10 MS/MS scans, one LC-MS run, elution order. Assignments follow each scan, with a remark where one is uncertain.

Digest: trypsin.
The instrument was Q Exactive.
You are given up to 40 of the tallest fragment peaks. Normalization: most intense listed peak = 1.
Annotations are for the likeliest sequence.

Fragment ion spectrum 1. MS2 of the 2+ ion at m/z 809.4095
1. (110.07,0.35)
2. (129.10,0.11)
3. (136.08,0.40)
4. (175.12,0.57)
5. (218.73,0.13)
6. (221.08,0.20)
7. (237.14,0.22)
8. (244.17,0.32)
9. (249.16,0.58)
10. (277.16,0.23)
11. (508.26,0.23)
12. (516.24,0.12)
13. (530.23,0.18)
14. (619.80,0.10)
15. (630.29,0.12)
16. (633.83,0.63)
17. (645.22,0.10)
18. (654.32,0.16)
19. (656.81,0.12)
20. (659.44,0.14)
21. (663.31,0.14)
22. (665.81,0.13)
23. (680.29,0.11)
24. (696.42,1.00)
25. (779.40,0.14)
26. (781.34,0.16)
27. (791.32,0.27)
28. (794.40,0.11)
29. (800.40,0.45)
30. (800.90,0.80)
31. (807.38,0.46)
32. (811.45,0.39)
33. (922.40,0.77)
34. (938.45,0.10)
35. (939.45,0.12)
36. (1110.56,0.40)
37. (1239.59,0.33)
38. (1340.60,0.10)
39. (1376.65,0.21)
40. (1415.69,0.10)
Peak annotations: y6 = 696.42, precursor-NH3++ = 800.90, b8 = 922.40, y11++ = 633.83, y1 = 175.12, b7 = 807.38, precursor-H2O++ = 800.40, y10 = 1110.56, y7 = 811.45, imm H = 110.07, b4 = 508.26, b2 = 237.14, b9++ = 530.23, b12++ = 665.81, b11++ = 630.29, b12-H2O++ = 656.81
Peptide: VHDRPSDDHISALR
Confidence in the match: 99%
Bonds covered: 9 of 13

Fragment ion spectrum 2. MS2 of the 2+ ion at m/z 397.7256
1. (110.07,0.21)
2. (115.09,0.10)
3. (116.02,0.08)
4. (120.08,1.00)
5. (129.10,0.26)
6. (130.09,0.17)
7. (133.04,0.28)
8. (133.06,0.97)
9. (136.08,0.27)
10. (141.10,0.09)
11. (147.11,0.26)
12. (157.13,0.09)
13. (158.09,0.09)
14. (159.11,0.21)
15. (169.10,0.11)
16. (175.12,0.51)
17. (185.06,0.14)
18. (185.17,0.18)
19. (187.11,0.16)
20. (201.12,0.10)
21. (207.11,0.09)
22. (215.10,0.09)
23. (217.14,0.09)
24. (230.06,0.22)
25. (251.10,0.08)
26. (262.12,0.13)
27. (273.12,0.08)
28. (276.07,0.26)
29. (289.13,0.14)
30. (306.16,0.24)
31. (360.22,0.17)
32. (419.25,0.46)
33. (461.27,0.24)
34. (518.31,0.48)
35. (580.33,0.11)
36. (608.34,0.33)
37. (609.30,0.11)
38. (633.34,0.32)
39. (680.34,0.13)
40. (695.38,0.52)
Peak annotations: imm F = 120.08, y7 = 695.38, y6 = 608.34, y1-H2O = 129.10, y1 = 147.11, y5 = 461.27, a2 = 159.11, y4 = 360.22, y1-NH3 = 130.09, b2 = 187.11, b2-H2O = 169.10
Peptide: VSFTGGVK
Confidence in the match: 99%
Bonds covered: 5 of 7

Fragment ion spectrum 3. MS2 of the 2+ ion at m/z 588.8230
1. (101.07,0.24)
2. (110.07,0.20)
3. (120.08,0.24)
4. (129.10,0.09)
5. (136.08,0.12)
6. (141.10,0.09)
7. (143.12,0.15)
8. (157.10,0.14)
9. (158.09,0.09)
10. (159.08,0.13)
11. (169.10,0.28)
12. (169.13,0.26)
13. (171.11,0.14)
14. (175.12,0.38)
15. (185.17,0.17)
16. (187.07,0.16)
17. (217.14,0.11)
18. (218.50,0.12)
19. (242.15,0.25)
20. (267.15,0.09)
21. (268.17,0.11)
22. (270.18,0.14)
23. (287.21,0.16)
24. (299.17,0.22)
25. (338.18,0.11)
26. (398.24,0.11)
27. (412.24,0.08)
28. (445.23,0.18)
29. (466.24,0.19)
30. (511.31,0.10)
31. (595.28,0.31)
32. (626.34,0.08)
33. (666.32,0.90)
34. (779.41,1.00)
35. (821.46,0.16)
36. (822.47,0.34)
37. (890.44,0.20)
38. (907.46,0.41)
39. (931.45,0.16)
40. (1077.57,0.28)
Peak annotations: y6 = 779.41, y5 = 666.32, y7 = 907.46, y1 = 175.12, y4 = 595.28, y9 = 1077.57, internal-LQ = 242.15, imm Q = 101.07, internal-GLQ = 299.17, y7-NH3 = 890.44, y3 = 466.24, y7-H2O++ = 445.23, internal-GL-CO = 143.12, internal-GL = 171.11, b3 = 270.18, b2 = 157.10, imm Y = 136.08, y2 = 338.18, b4 = 398.24, y1-NH3 = 158.09, a2 = 129.10
Peptide: VGLQLAEQYR
Confidence in the match: 99%
Bonds covered: 9 of 9

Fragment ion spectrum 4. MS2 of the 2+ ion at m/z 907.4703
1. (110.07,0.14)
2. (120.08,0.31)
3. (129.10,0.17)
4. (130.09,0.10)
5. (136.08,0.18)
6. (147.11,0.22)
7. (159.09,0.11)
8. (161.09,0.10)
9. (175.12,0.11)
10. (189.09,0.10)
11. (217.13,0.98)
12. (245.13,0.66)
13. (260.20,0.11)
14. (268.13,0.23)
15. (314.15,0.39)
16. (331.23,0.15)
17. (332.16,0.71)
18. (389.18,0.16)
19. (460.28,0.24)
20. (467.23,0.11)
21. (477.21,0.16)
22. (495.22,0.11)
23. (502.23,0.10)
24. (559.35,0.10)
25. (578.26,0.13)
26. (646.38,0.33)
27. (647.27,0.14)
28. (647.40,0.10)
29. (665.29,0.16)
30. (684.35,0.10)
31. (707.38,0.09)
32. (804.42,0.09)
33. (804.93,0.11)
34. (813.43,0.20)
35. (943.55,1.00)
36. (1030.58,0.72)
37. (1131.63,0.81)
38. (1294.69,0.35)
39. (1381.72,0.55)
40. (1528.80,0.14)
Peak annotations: y9 = 943.55, internal-PF-CO = 217.13, y11 = 1131.63, y10 = 1030.58, internal-SPF = 332.16, internal-PF = 245.13, y13 = 1381.72, internal-SPF-H2O = 314.15, y12 = 1294.69, y6 = 646.38, imm F = 120.08, y4 = 460.28, b3-H2O = 268.13, y1 = 147.11, y15++ = 813.43, imm Y = 136.08, y1-H2O = 129.10, b6-H2O = 665.29, y3 = 331.23, y14 = 1528.80, internal-PFSY = 495.22, y2 = 260.20, y15-H2O++ isotope = 804.93, a2 = 161.09, y1-NH3 = 130.09, b5-H2O = 502.23, y5 = 559.35, b2 = 189.09, y15-H2O++ = 804.42
Peptide: TSPFSYTSPTVSVEALK
Confidence in the match: 99%
Bonds covered: 13 of 16

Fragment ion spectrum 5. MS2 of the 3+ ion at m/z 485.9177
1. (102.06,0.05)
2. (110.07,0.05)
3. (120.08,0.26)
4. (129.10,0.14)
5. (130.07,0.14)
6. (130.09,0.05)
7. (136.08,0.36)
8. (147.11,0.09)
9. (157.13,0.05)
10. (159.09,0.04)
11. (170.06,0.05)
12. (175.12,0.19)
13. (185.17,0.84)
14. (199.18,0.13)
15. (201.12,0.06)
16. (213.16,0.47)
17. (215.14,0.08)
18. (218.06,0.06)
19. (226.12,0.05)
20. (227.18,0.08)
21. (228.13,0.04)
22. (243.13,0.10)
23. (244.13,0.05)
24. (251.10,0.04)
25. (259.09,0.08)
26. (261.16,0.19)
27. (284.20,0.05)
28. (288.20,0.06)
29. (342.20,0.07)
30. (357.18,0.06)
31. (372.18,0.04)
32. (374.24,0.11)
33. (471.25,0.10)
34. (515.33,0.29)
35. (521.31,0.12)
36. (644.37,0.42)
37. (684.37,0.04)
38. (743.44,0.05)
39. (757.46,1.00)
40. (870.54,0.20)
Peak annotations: a2 = 185.17, b2 = 213.16, imm Y = 136.08, imm F = 120.08, y2 = 261.16, y1-H2O = 129.10, y4 = 521.31, y3 = 374.24, internal-LE = 243.13, b4 = 471.25, y1 = 147.11, internal-LE-CO = 215.14, internal-EE = 259.09, b3 = 342.20, y2-NH3 = 244.13, y1-NH3 = 130.09, imm E = 102.06, internal-LN = 228.13, y5 = 684.37, internal-LEE = 372.18
Peptide: VLEEVSDYFLNK
Confidence in the match: 99%
Bonds covered: 8 of 11
Likely co-fragmented peptide: VLLENLLR (2+), giving y1 = 175.12, y2 = 288.20, y4 = 515.33, y5 = 644.37, y6 = 757.46, y7 = 870.54

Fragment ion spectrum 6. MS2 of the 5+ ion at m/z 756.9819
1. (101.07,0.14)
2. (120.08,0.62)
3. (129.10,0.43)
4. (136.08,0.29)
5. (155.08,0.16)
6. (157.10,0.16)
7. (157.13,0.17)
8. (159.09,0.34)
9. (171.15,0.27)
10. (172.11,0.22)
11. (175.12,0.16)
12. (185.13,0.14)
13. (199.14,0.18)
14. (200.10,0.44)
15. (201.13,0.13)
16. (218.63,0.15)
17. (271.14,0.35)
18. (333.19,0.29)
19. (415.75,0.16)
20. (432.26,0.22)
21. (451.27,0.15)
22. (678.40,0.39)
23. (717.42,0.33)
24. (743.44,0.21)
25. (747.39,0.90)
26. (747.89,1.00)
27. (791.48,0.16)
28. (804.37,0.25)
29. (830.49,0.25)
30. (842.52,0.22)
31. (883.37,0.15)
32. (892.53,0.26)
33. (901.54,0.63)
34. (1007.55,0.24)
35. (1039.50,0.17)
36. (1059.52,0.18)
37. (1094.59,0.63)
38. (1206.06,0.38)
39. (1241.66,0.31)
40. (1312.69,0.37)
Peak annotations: b9 = 901.54, imm F = 120.08, y1-H2O = 129.10, y20++ = 1206.06, b3++ = 159.09, b7 = 717.42, imm Y = 136.08, y20+++ = 804.37, b8 = 830.49, y9 = 1059.52, b8++ = 415.75, b9++ = 451.27, imm Q = 101.07
Peptide: KTSSLSILAIAGVEPYQEKPGEEYMNDAQLSHFK
Confidence in the match: 60%
Likely co-fragmented peptide: QAAFSDTIFVVGTR (2+), giving y1 = 175.12, b2 = 200.10, b3 = 271.14, y3 = 333.19, y4 = 432.26, y6 = 678.40, y7 = 791.48, y8 = 892.53, y9 = 1007.55, y10 = 1094.59, y11 = 1241.66, y12 = 1312.69

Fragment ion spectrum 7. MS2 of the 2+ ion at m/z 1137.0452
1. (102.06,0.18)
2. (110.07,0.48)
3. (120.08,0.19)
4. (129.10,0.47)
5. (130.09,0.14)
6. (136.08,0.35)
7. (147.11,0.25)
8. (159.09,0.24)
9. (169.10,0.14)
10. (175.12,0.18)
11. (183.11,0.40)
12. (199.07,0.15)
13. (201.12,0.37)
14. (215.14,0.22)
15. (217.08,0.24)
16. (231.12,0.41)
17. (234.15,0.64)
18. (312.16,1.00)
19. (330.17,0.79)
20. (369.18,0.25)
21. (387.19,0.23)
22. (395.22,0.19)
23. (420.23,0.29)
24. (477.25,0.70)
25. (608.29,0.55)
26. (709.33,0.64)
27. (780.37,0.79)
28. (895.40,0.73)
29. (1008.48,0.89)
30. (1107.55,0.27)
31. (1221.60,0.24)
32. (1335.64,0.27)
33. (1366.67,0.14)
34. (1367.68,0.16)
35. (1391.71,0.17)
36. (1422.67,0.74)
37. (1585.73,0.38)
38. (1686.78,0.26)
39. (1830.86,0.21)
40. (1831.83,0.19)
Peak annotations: b3-H2O = 312.16, y9 = 1008.48, b3 = 330.17, y7 = 780.37, y13 = 1422.67, y8 = 895.40, y4 = 477.25, y6 = 709.33, y2 = 234.15, y5 = 608.29, y1-H2O = 129.10, b2-H2O = 183.11, y14 = 1585.73, b2 = 201.12, imm Y = 136.08, y3 = 420.23, y12 = 1335.64, y10 = 1107.55, y15 = 1686.78, y1 = 147.11, imm W = 159.09, internal-SE = 217.08, y11 = 1221.60, internal-SELG = 387.19, imm E = 102.06, internal-SE-H2O = 199.07, y1-NH3 = 130.09
Peptide: LSELGSTYSNNVLDATMGWSK
Confidence in the match: 99%
Bonds covered: 17 of 20

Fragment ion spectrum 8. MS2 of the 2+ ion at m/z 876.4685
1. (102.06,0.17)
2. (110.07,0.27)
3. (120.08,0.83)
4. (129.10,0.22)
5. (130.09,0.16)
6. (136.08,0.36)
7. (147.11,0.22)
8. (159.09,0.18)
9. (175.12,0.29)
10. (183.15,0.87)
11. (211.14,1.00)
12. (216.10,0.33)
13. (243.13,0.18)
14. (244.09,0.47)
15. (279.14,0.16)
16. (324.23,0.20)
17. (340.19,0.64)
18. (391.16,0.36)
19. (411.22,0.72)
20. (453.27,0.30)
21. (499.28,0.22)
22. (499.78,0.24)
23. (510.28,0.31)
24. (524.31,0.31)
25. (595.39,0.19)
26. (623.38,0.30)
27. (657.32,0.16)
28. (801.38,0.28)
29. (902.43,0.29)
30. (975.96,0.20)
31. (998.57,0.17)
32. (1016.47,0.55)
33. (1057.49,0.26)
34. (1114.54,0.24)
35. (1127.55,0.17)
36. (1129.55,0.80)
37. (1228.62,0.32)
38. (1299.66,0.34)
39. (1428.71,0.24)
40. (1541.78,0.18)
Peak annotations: b2 = 211.14, a2 = 183.15, imm F = 120.08, y10 = 1129.55, internal-PLEA = 411.22, internal-PLE = 340.19, y9 = 1016.47, y12 = 1299.66, internal-NT = 216.10, y11 = 1228.62, b5 = 524.31, b6 = 623.38, b4 = 453.27, y8 = 902.43, y7 = 801.38, y13 = 1428.71, y1 = 147.11, y1-H2O = 129.10, b3 = 324.23, a6 = 595.39, internal-LE = 243.13, y14 = 1541.78, imm E = 102.06, y5 = 657.32, y1-NH3 = 130.09
Peptide: LPLEAVLNTGSFSFEK
Confidence in the match: 99%
Bonds covered: 10 of 15

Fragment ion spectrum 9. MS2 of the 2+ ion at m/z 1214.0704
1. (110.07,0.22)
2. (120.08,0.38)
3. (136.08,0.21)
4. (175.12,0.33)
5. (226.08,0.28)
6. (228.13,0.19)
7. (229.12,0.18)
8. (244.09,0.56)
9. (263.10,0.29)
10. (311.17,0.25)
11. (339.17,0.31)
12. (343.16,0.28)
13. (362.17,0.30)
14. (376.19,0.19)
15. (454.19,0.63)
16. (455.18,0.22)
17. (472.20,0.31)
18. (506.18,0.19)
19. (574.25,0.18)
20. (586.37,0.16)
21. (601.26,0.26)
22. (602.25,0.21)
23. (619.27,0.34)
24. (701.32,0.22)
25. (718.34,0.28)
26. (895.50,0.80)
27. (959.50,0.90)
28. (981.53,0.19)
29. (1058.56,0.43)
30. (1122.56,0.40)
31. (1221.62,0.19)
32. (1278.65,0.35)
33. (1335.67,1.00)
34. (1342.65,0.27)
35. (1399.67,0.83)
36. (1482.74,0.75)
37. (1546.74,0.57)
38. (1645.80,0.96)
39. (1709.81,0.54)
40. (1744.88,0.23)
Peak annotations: y12-CH4SO = 1335.67, y14-CH4SO = 1645.80, y8 = 959.50, y12 = 1399.67, y8-CH4SO = 895.50, y13-CH4SO = 1482.74, b4-H2O = 454.19, y13 = 1546.74, b2 = 244.09, y14 = 1709.81, y9-CH4SO = 1058.56, y9 = 1122.56, imm F = 120.08, y11-CH4SO = 1278.65, b5 = 619.27, y1 = 175.12, b4 = 472.20, b3-H2O = 339.17, internal-DFV = 362.17, internal-DF = 263.10, b6 = 718.34, b2-H2O = 226.08, internal-NID = 343.16, y11 = 1342.65, b5-H2O = 601.26, y15-CH4SO = 1744.88, b6-NH3 = 701.32, imm Y = 136.08, b5-NH3 = 602.25, internal-IDF = 376.19, y10-CH4SO = 1221.62, internal-NI = 228.13, internal-ID = 229.12, y5 = 586.37
Peptide: ENIDFVYFGGYYPEM(+15.99)GQILR
Confidence in the match: 99%
Bonds covered: 11 of 19

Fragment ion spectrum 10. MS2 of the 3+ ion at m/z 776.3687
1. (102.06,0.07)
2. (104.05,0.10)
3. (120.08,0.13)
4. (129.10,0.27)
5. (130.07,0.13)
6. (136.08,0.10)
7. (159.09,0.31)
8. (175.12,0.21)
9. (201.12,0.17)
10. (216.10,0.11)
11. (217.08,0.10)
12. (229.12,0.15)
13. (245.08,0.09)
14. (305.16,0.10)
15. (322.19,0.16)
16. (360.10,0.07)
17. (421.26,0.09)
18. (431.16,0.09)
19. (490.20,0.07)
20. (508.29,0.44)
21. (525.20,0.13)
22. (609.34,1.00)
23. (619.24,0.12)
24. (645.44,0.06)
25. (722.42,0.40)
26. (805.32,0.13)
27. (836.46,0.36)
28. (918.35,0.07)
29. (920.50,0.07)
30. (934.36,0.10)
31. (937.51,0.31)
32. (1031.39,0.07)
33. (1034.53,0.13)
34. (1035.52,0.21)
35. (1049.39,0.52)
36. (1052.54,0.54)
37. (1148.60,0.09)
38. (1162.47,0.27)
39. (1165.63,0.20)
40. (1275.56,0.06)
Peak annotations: y5 = 609.34, y9 = 1052.54, b8 = 1049.39, y4 = 508.29, y6 = 722.42, y7 = 836.46, y8 = 937.51, imm W = 159.09, b9 = 1162.47, y1 = 175.12, y9-NH3 = 1035.52, y10 = 1165.63, internal-DI-CO = 201.12, y2 = 322.19, internal-DI = 229.12, b8++ = 525.20, b6 = 805.32, imm F = 120.08, y9-H2O = 1034.53, b5 = 619.24, internal-TN = 216.10, internal-DT = 217.08, imm M = 104.05, y2-NH3 = 305.16, b7 = 934.36, y3 = 421.26, y10-NH3 = 1148.60, internal-DEW = 431.16, internal-DE = 245.08, internal-DDE = 360.10, b4 = 490.20, imm E = 102.06, b10 = 1275.56
Peptide: MKDDEWEDILDTNLTSVFR
Confidence in the match: 98%
Bonds covered: 15 of 18